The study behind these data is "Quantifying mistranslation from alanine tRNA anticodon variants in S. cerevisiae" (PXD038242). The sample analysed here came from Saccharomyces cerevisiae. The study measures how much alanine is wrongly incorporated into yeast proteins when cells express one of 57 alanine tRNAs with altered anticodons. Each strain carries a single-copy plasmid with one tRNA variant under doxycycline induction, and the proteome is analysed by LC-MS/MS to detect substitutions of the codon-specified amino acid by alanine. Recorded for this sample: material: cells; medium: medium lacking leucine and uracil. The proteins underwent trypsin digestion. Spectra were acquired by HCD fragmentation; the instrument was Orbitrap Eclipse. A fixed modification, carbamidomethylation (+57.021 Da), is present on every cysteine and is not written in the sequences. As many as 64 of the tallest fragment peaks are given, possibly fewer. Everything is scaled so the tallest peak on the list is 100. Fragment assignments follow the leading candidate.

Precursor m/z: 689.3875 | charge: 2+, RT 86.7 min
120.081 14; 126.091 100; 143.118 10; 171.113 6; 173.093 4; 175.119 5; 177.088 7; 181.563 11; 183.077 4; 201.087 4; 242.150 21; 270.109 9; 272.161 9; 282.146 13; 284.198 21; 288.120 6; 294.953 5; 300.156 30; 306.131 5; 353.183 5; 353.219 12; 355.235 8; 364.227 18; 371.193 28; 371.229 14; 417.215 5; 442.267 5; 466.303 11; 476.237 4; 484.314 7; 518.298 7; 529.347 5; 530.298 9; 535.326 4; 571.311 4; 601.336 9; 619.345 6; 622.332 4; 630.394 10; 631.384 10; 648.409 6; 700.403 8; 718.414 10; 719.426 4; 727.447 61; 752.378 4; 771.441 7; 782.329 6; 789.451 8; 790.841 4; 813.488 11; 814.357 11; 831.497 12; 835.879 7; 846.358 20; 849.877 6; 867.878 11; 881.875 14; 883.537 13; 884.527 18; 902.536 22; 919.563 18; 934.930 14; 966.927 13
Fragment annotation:
K(ac)-NH3 immonium 126.091
internal AK(ac)E 371.193
b8+ 902.536
b2+ 284.198
b8-H2O+ 884.527
b3+ 371.229
F immonium 120.081
b7+ 831.497
b3-H2O+ 353.219
b4-H2O+ 466.303
b7-H2O+ 813.488
b6+ 718.414
b5+ 631.384
K(ac) immonium 143.118
internal SLA 272.161
b6-H2O+ 700.403
internal LAK(ac) 355.235
y2+ 177.088
internal K(ac)SLF 518.298
b4+ 484.314
y3-H2O+ 288.120
y3+ 306.131
internal AK(ac)E-H2O 353.183
internal SLAK(ac) 442.267
y4+ 476.237
Match: IK(ac)SLFSLAK(ac)EAS
Conf.: probable, 90%
Modifications: acetylation on K2 and acetylation on K9
Chemical formula: C63H104N14O20
Theoretical neutral mass: 1376.7551 Da
Precursor error: +3.9 ppm
Explained intensity: 47%
Taxon: Saccharomyces cerevisiae
Measured neutral mass: 1376.760 Da
Order not fixed by the main ion series: I1-K2, A11-S12